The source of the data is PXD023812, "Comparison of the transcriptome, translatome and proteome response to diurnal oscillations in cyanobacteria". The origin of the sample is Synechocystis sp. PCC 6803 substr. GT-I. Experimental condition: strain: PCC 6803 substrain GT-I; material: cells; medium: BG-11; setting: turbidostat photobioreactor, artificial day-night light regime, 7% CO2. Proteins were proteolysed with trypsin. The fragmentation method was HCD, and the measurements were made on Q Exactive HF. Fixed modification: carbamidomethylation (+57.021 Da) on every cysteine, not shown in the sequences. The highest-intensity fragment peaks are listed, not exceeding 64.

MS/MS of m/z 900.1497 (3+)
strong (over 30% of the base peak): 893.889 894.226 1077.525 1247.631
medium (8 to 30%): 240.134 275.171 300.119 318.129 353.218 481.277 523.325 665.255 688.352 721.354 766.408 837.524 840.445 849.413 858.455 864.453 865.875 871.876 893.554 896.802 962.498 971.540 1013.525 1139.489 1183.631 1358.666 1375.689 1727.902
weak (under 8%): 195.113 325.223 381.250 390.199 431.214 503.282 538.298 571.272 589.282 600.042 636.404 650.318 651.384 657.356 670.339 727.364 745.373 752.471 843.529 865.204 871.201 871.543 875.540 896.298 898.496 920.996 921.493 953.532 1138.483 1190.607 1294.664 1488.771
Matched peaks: 275.171 y(3), 390.199 y(4), 503.282 y(5), 650.318 y(6), 721.354 y(7), 849.413 y(8), 962.498 y(9), 1077.525 y(10), 1190.607 y(11), 1247.631 y(12), 1375.689 y(13), 1488.771 y(14), 1727.902 y(17), 864.453 y(17)^2, 920.996 y(18)^2, 318.129 b(3), 431.214 b(4), 589.282 b(6), 688.352 b(7), 745.373 b(8), 858.455 b(9), 971.540 b(10), 657.356 y(7)-64, 898.496 y(9)-64, 1013.525 y(10)-64, 1183.631 y(12)-64, 1358.666 y(13)-17, 300.119 b(3)-18, 571.272 b(6)-18, 670.339 b(7)-18, 727.364 b(8)-18, 840.445 b(9)-18, 953.532 b(10)-18, 240.134 int PAA, 353.218 int LPAA, 381.250 int GLLP, 481.277 int PAALQ, 538.298 int PAALQG, 921.493 y(18)^2 13C
Assignment: TSELSAVGLLPAALQGIDIQAM(ox)LDGAK [0.99]
PTMs: oxidation on M22
Theoretical neutral mass: 2697.4259 Da
Explained intensity: 56%
Cleavages seen: 19 of 26
Protein's organism: Synechocystis sp.
Measured neutral mass: 2697.427 Da
Order not fixed by the main ion series: T1-E3, S5-A6, P11-A13, G25-K27